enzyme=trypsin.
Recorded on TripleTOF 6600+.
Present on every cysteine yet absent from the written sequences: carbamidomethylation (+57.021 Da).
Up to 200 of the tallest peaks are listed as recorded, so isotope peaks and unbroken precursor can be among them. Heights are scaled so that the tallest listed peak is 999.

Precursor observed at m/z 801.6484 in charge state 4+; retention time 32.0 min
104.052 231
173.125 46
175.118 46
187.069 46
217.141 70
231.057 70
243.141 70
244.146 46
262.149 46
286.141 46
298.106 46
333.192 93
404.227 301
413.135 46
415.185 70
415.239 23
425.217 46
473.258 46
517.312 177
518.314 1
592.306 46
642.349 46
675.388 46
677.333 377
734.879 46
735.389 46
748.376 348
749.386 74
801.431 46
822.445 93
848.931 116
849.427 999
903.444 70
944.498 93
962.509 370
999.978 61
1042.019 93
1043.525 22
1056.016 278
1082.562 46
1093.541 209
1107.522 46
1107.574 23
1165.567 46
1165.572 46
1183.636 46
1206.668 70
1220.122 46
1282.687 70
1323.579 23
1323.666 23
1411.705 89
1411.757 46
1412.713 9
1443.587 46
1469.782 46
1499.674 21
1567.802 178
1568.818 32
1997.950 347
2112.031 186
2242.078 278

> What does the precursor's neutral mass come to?
It comes to 3202.564 Da, via (m/z − 1.00728) × 4.

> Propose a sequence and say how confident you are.
NKLSLHEPYTVEGVEADDLMLTACLAASR (almost certain, 99%)

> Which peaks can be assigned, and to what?
175.118: y1, 262.149: y2, 333.192: y3, 404.227: y4, 517.312: y5, 677.333: y6, 748.376: y7, 849.427: y8, 425.217: y8 2+, 962.509: y9, 1093.541: y10, 243.141: b2, 822.445: b7, 1082.562: b9, 592.306: b10 2+, 1282.687: b11, 1411.705: b12, 734.879: b13 2+, 1567.802: b14, 848.931: b15 2+, 1997.950: b18, 1056.016: b19 2+, 2242.078: b20, 944.498: y9-H2O, 675.388: b6-H2O, 286.141: VEG internal, 415.185: EGVE internal, 104.052: imm. M, 518.314: y5 isotope, 1412.713: b12 isotope, 1568.818: b14 isotope